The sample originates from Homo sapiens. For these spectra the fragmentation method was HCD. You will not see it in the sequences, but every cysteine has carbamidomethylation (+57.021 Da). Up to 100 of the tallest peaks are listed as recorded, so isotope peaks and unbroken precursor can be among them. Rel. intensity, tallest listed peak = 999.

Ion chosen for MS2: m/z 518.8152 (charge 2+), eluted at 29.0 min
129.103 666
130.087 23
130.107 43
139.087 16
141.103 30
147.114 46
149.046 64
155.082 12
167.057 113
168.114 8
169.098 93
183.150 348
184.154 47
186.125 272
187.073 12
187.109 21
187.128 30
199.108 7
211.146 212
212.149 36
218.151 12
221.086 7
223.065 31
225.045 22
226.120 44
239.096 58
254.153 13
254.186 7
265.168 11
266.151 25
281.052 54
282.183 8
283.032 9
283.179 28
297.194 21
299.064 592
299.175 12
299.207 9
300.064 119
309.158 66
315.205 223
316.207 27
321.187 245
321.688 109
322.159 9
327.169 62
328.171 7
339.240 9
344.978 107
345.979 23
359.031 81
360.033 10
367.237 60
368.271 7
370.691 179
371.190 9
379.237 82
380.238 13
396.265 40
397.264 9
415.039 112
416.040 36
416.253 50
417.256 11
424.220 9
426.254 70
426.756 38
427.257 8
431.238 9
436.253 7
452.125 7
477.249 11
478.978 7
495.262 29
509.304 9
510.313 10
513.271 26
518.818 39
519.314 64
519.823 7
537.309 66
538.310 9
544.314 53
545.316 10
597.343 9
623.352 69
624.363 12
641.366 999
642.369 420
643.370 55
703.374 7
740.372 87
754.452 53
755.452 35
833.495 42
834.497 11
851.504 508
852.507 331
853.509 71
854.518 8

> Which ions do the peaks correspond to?
  147.11 y1+
  218.15 y2+
  315.21 y3+
  416.25 y4+
  544.31 y6+
  641.37 y7+
  321.19 y7++
  754.45 y8+
  851.50 y9+
  426.25 y9++
  186.13 b2+
  283.18 b3+
  396.27 b4+
  129.10 y1-H2O+
  130.09 y1-NH3+
  297.19 y3-H2O+
  623.35 y7-H2O+
  833.50 y9-H2O+
  168.11 b2-H2O+
  169.10 b2-NH3+
  265.17 b3-H2O+
  266.15 b3-NH3+
  379.24 b4-NH3+
  368.27 a4+
  518.82 prec++
  155.08 internal-PG
  183.15 internal-PL-CO
  199.11 internal-TP
  211.15 internal-PL
  226.12 internal-PGA
  327.17 internal-PGAT
  339.24 internal-KPL
  424.22 internal-PGATP
  495.26 internal-PGATPA
  537.31 internal-PLPGAT
  130.11 y1-H2O+ iso1
  184.15 internal-PL-CO iso1
  187.13 b2+ iso1
  212.15 internal-PL iso1
  316.21 y3+ iso1
  321.69 y7++ iso1
  328.17 internal-PGAT iso1
  380.24 b4-NH3+ iso1
  417.26 y4+ iso1
  426.76 y9++ iso1
  427.26 y9++ iso2
  538.31 internal-PLPGAT iso1
  545.32 y6+ iso1
  642.37 y7+ iso1
  643.37 y7+ iso2
  755.45 y8+ iso1
  834.50 y9-H2O+ iso1
  852.51 y9+ iso1
  853.51 y9+ iso2
  854.52 y9+ iso3

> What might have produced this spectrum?
GKPLPGATPAK
Estimated probability: 0.99